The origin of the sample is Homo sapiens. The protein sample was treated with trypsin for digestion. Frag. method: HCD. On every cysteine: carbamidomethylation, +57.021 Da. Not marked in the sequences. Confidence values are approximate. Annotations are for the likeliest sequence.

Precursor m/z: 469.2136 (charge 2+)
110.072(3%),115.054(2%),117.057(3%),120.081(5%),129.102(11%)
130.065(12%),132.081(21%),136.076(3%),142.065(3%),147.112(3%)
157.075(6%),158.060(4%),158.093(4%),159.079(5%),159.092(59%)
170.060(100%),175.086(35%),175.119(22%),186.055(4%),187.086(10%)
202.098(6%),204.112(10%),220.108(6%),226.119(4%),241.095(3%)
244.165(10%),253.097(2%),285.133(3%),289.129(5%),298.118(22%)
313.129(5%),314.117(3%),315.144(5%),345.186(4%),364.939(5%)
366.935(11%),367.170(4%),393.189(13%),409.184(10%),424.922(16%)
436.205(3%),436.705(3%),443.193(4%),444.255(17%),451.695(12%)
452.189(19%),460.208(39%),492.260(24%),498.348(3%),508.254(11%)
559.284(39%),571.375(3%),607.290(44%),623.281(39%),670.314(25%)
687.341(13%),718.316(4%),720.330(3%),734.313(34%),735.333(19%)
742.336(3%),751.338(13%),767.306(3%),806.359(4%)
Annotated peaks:
y1	175.119
y3	409.184
y4	508.254
y5	623.281
y6	751.338
b2	315.144
y1-NH3	158.093
y3-CH4SO	345.186
y4-CH4SO	444.255
y5-CH4SO	559.284
y6-CH4SO	687.341
y6-NH3	734.313
y6-H2O++	367.170
b2-NH3	298.118
p-H2O++	460.208
Imm-W	159.092
Plausible peptides:
- WQDVSM[+15.9949]R (almost certain)
Monoisotopic mass: 936.4124 Da
Precursor error: +0.3 ppm
Protein: Histo-blood group ABO system transferase (ABO, P16442)
Precursor neutral mass: 936.413 Da
Residues the ladder does not order: S5-M6